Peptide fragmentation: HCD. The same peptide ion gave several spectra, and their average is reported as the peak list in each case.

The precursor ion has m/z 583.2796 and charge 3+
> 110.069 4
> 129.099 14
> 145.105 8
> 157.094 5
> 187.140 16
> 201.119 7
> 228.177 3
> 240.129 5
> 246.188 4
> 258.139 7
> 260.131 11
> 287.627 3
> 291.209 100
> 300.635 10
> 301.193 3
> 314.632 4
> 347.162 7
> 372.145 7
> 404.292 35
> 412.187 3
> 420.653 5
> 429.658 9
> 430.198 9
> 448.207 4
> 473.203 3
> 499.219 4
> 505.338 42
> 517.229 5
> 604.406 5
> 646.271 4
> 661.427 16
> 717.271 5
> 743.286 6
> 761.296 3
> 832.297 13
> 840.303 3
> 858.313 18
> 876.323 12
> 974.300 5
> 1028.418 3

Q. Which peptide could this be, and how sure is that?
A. [+144.1021]-DSTS[+79.9663]EDDIGVTIK[+144.1021] (very likely, 90%); else [+144.1021]-DST[+79.9663]SEDDIGVTIK[+144.1021] (long shot, 5%)

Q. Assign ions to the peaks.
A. internal GV-CO at 129.099; cleaved tag at 145.105; internal GV at 157.094; internal VT at 201.119; internal GVT-H2O at 240.129; internal GVT at 258.139; b1+ at 260.131; y1+ at 291.209; b2+ at 347.162; y2+ at 404.292; b3-H2O+ at 430.198; b3+ at 448.207; y3+ at 505.338; b4-H3PO4+ at 517.229; y4+ at 604.406; b5-H3PO4+ at 646.271; y5+ at 661.427; b6-H3PO4+ at 761.296; b7-H3PO4+ at 876.323; b7+ at 974.300